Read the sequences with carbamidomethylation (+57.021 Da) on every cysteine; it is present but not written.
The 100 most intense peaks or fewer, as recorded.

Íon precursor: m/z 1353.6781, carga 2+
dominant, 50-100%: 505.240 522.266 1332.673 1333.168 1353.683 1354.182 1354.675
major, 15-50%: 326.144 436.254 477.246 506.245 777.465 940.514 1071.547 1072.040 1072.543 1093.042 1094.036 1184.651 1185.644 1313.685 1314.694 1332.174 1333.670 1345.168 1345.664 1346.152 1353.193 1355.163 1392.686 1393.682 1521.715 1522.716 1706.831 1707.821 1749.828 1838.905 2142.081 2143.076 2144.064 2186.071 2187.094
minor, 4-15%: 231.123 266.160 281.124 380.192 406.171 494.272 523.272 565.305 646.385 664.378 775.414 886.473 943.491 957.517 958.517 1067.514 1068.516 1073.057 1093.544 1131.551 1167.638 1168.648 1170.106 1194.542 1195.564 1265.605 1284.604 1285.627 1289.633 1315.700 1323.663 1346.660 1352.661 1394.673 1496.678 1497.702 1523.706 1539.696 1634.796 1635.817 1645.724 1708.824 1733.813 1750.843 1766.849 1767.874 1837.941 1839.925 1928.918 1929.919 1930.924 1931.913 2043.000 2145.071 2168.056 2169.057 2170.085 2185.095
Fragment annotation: y6 = 775.414, y8 +EY = 1067.514, y11 +PID = 1392.686, y12 +E = 1521.715, y13 +I = 1634.796, y15 +YM = 1928.918, b2 +KH = 266.160, b5 +GLE = 565.305, b6 +V = 664.378, b7 +I = 777.465, b8 +Y = 940.514, b9 +M = 1071.547, b10 +I = 1184.651, b11 +E = 1313.685, b15 = 1767.874, b10-NH3 = 1167.638, prec²⁺ = 1353.193, y8 iso1 = 1068.516, b9 iso1 = 1072.543, b10-NH3 iso1 = 1168.648, b10 iso1 = 1185.644, b11 iso1 = 1314.694, b11 iso2 = 1315.700, y11 iso1 = 1393.682, y11 iso2 = 1394.673, y12 iso1 = 1522.716, y12 iso2 = 1523.706, y15 iso1 = 1929.919, y15 iso2 = 1930.924, y15 iso3 = 1931.913
Proposed sequence: KHGLEVIYMIEPIDEYCVQQLK selected as M+1 - probable, 90%
Elemental formula: C122H193N29O36S2
Monoisotopic mass: 2704.3604 Da
Intensity explained: 24%
Bonds covered: 11 of 21
Protein match: Heat shock protein HSP 90-alpha (HSP90AA1, P07900)
Protein positions: 513-534
Protein's organism: Homo sapiens
Residues whose order the peaks leave open: K1-H2, G3-E5, P12-D14, C17-K22

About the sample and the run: Organism: Homo sapiens. Proteins were cut into peptides with trypsin. Frag. method: HCD.